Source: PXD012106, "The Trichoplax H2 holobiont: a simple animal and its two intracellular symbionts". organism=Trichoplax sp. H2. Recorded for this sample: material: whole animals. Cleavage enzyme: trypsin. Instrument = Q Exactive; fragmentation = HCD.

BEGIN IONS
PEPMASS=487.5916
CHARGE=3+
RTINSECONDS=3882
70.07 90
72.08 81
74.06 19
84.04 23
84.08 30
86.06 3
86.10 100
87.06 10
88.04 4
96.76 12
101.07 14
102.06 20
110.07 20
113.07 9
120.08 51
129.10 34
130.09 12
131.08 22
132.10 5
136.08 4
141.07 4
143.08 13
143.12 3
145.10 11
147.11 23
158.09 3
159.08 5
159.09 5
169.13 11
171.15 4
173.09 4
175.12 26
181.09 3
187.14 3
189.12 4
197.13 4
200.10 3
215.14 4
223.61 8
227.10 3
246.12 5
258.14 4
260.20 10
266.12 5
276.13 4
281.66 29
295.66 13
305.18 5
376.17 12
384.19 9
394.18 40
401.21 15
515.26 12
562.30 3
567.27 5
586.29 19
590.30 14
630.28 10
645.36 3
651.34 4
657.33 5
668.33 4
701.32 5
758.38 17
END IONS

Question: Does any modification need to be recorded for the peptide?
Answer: Modifications to report: none.

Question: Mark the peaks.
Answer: y1 +R at 175.12; y3 +PE at 401.21; y4 +N at 515.26; y5 +A at 586.29; y6 +A at 657.33; y7 +T at 758.38; b2 +HQ at 266.12; b3 +Q at 394.18; b4²⁺ +P at 246.12; b5 +V at 590.30; b5²⁺ at 295.66; y1-NH3 at 158.09; y3-NH3 at 384.19; b3-H2O at 376.17; internal-AA at 143.08; internal-TA-CO at 145.10; internal-PV-CO at 169.13; internal-TA at 173.09; internal-IT-CO at 187.14; internal-PV at 197.13; internal-IT at 215.14; internal-PE at 227.10; immonium P at 70.07; immonium V at 72.08; immonium T at 74.06; immonium E-H2O at 84.04; immonium L/I at 86.10; immonium N at 87.06; immonium Q at 101.07; immonium E at 102.06; immonium H at 110.07

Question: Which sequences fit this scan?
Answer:
1. HQQPVITAANPER, 0.99

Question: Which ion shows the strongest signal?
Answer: m/z 86.10 = immonium L/I; the immonium ion of leucine or isoleucine.

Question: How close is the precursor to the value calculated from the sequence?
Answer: m/z calculated: 487.5917. Resulting error: -0.1 ppm.